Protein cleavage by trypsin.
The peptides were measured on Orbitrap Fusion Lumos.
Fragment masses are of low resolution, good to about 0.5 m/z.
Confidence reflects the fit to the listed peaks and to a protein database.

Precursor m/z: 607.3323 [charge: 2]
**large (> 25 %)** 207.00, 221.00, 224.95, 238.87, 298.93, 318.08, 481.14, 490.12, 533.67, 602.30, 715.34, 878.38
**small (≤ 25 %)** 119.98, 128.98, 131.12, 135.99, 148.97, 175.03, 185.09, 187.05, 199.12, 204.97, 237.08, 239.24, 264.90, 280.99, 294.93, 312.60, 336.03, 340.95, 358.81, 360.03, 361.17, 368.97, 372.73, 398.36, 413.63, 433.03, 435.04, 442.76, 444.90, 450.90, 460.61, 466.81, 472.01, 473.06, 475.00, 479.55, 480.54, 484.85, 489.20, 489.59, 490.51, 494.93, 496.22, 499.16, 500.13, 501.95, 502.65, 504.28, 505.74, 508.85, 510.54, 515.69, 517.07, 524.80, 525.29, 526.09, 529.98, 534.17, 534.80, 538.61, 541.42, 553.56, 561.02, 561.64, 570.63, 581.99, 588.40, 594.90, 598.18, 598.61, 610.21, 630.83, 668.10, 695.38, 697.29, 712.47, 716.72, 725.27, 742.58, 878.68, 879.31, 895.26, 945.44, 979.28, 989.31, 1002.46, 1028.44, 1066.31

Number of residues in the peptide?
It has 10 residues.

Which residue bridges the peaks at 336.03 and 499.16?
Observed 163.13, residue mass 163.06, matched to tyrosine (Y).

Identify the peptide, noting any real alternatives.
FSTYIIKGER
Chance of being right: 99%
Other candidates: none

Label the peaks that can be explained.
175.03 y(1) +R | 361.17 y(3) +GE | 489.20 y(4) +K | 602.30 y(5) +I | 715.34 y(6) +I | 878.38 y(7) +Y | 490.12 y(8)++ +T | 533.67 y(9)++ +S | 336.03 b(3) +FST | 499.16 b(4) +Y | 725.27 b(6) +II | 318.08 b(3)-H2O | 481.14 b(4)-H2O | 207.00 a(2) | 598.18 p-H2O++ | 135.99 imm Y

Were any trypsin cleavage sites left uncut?
1, located after K7.

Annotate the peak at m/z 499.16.
The peak at m/z 499.16 belongs to b(4), i.e. the first 4 residues (FSTY), charge 1+.